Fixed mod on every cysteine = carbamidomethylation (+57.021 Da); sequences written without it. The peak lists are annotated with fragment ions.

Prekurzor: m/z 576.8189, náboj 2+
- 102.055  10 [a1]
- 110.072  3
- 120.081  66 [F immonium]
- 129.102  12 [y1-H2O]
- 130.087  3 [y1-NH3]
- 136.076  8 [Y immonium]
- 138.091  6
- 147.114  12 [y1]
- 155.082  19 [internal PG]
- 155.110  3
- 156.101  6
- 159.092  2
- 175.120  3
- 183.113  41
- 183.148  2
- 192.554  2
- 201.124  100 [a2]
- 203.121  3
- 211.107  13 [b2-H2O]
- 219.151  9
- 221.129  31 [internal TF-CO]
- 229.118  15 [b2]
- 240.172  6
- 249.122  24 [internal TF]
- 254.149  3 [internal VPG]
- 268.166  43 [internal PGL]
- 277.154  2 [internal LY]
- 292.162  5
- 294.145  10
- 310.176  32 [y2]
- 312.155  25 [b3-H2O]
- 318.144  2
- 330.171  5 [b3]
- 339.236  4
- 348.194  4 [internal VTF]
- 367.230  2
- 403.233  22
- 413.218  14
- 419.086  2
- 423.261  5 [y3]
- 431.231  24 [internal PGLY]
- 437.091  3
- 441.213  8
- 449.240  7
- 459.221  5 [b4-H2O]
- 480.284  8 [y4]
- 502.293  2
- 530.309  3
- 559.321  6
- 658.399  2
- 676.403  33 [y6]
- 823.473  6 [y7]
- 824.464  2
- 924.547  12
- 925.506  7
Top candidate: EVTFVPGLYK
Confidence in the match: firm
Modifications: none
Intensity explained: 72%
Cleavages seen: 7 of 9
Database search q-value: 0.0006
Neutral mass: 1151.623 Da
Order not fixed by the main ion series: E1-V2, V5-P6

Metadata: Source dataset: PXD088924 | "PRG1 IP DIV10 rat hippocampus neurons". Organism of origin: Rattus norvegicus. The sample: material: primary hippocampal neurons, immunoprecipitate; time: 10 days in vitro. The digesting enzyme was trypsin. These spectra were measured on Q Exactive HF-X. Note that fragments of known charge are reported as if singly charged.